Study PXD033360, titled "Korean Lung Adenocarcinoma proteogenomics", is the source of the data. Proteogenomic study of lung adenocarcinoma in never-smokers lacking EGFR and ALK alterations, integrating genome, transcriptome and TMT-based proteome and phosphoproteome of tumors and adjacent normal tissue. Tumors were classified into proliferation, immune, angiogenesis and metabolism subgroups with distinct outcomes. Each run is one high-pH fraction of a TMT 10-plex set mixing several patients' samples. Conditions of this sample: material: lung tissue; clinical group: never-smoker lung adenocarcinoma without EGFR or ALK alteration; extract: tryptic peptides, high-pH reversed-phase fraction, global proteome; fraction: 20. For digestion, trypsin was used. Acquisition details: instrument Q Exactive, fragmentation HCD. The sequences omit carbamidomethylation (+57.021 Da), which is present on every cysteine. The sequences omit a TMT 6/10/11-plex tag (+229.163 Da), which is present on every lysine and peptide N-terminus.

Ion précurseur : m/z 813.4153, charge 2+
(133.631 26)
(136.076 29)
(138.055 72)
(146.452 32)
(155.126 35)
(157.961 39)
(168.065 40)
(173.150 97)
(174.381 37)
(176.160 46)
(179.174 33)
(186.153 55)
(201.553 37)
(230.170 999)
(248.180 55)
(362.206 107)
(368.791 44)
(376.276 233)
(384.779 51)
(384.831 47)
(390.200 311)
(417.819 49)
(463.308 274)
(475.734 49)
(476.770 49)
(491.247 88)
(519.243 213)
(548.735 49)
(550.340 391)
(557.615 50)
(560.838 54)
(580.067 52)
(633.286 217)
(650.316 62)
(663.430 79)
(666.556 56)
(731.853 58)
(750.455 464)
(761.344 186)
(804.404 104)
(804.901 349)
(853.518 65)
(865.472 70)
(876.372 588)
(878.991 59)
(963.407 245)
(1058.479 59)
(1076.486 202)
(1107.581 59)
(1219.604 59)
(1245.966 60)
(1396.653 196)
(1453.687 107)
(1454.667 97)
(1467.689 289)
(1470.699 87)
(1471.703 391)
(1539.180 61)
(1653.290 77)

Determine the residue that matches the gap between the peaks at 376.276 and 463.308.
The gap comes to 87.032. The residue that fits is serine (S), residue mass 87.032.

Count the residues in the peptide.
The peptide has 10 residues.

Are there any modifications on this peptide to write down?
None to report.

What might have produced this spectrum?
1. CENQDSISSK (0.99)

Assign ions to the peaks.
y1: 376.276
y2: 463.308
y3: 550.340
y4: 663.430
y5: 750.455
y8: 1107.581
b1: 390.200
b2: 519.243
b3: 633.286
b4: 761.344
b5: 876.372
b6: 963.407
b7: 1076.486
y9-NH3: 1219.604
b7-H2O: 1058.479
a1: 362.206
a2: 491.247
parent-H2O^2: 804.404
parent-NH3^2: 804.901
tag ion: 230.170